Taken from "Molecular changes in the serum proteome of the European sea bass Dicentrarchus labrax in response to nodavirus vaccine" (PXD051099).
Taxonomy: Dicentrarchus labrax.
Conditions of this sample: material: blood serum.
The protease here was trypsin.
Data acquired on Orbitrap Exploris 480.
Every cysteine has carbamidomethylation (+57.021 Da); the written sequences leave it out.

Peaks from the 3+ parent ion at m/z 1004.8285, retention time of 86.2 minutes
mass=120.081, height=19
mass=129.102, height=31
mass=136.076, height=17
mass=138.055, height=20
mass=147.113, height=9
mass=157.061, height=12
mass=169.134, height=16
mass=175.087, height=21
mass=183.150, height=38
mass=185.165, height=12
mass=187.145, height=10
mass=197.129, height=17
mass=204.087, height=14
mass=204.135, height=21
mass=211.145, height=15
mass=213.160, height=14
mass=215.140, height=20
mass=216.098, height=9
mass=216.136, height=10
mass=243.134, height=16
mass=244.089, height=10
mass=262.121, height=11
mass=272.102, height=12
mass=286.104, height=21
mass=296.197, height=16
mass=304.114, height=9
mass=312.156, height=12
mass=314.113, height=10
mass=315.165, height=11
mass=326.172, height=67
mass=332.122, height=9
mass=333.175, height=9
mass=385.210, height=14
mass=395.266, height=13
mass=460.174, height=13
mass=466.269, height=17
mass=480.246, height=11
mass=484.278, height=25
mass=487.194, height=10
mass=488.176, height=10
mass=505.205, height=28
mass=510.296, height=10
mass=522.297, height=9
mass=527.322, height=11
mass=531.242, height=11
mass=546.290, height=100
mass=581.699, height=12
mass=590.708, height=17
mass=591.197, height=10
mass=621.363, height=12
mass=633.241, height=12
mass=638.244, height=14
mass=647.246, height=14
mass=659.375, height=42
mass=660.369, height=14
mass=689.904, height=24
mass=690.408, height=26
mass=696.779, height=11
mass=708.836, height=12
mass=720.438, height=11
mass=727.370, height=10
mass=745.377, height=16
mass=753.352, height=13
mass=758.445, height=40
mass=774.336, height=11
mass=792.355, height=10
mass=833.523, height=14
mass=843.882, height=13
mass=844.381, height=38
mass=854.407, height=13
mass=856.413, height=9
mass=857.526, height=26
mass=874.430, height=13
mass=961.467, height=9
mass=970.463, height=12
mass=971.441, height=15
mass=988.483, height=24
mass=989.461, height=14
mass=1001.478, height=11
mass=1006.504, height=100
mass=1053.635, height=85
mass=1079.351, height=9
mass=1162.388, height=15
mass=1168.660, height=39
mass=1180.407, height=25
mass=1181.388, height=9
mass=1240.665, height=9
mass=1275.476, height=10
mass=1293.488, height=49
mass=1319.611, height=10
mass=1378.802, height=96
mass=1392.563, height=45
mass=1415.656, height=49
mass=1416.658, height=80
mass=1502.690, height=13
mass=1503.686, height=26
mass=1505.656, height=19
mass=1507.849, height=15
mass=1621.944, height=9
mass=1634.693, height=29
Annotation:
  147.11 y1 +K
  546.29 y5
  659.38 y6 +L
  758.45 y7 +V
  1053.64 y10 +PVV
  527.32 y10^2
  1168.66 y11 +D
  1378.80 y13 +PI
  689.90 y13^2
  1507.85 y14 +E
  216.14 b2 +SK
  505.21 b4 +EC
  1079.35 b9
  1180.41 b10 +T
  590.71 b10^2
  1293.49 b11 +L
  647.25 b11^2
  1392.56 b12 +V
  696.78 b12^2
  1505.66 b13 +L
  1634.69 b14 +E
  129.10 y1-18
  487.19 b4-18
  488.18 b4-17
  1162.39 b10-18
  581.70 b10-18^2
  1275.48 b11-18
  638.24 b11-18^2
  296.20 internal-PVV
  312.16 internal-DPV
  326.17 internal-PID
  395.27 internal-PVVV
  522.30 internal-PIDPV
  621.36 internal-PIDPVV
  690.41 y13^2 iso1
Proposed sequence: SKECDNDDDTLVLEPIDPVVVLPSNTK (prob. 0.99)
Modifications: only the fixed ones
Bond coverage: 14 of 26
Species: Dicentrarchus labrax
Observed mass: 3011.464 Da
Residues whose order the peaks leave open: S1-K2, E3-C4, D5-D9, P15-I16, P18-V20, P23-T26